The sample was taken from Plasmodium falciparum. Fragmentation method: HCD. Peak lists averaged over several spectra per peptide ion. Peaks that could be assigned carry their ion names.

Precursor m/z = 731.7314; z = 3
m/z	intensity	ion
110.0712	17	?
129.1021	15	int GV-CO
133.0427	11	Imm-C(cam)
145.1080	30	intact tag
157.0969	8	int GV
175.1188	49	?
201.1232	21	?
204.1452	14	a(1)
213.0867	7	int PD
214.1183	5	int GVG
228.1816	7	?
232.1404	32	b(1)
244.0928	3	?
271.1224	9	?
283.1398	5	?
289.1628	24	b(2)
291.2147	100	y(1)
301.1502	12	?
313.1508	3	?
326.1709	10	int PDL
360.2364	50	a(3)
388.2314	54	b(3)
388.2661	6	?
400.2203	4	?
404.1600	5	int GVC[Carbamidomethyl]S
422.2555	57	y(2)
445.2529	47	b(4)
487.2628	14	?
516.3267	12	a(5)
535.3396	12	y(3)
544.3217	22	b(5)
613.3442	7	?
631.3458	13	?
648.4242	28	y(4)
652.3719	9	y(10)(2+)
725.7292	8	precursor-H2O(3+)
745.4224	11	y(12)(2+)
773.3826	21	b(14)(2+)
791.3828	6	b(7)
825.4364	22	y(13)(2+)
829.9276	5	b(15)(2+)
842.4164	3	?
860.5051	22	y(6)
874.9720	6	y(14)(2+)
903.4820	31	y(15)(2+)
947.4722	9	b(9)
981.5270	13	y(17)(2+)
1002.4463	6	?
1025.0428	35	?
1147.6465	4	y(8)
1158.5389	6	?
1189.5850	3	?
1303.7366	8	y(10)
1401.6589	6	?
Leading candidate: [iTRAQ4plex]-SGVGVC[Carbamidomethyl]SVGVMRPDLIMK[iTRAQ4plex]
Estimated probability: 99%
Also possible: none found
Mods: an iTRAQ 4-plex tag on the N-terminus, carbamidomethylation on C6 and an iTRAQ 4-plex tag on K18
Chemical formula: C88[13C]6H165N25[15N]2O26S3
Bonds covered: 15 of 17